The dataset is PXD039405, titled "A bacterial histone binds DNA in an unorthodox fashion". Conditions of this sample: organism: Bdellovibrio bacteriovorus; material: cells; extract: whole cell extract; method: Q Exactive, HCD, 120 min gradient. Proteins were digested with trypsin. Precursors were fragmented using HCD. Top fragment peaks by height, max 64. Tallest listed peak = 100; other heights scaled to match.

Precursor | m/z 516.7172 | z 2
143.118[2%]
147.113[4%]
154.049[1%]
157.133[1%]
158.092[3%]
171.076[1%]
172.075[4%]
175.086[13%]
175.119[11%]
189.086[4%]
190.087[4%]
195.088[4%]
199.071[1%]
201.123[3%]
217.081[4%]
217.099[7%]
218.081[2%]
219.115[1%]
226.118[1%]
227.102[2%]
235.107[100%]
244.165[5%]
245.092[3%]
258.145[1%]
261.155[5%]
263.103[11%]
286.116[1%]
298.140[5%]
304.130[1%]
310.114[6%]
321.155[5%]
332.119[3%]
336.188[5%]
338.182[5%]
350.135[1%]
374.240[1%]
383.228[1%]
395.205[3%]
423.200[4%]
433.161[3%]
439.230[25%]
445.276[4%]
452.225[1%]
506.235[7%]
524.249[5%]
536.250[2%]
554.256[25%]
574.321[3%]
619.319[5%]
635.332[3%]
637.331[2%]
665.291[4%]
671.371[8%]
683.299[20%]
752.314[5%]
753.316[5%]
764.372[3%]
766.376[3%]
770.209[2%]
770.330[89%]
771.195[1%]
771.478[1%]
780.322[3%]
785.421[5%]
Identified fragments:
* 175.12 = y(1)
* 338.18 = y(2)
* 439.23 = y(3)
* 554.26 = y(4)
* 683.30 = y(5)
* 770.33 = y(6)
* 263.10 = b(2)
* 350.14 = b(3)
* 158.09 = y(1)-NH3
* 321.16 = y(2)-NH3
* 536.25 = y(4)-H2O
* 665.29 = y(5)-H2O
* 752.31 = y(6)-H2O
* 245.09 = b(2)-H2O
* 235.11 = a(2)
* 189.09 = int. SE-CO
* 199.07 = int. SE-H2O
* 217.08 = int. SE
ID: DFSEDTYR (confidence 0.99)
Elemental formula: C44H61N11O18
Intensity explained: 67%
Precursor neutral mass: 1031.420 Da
Residues the ladder does not order: D1-F2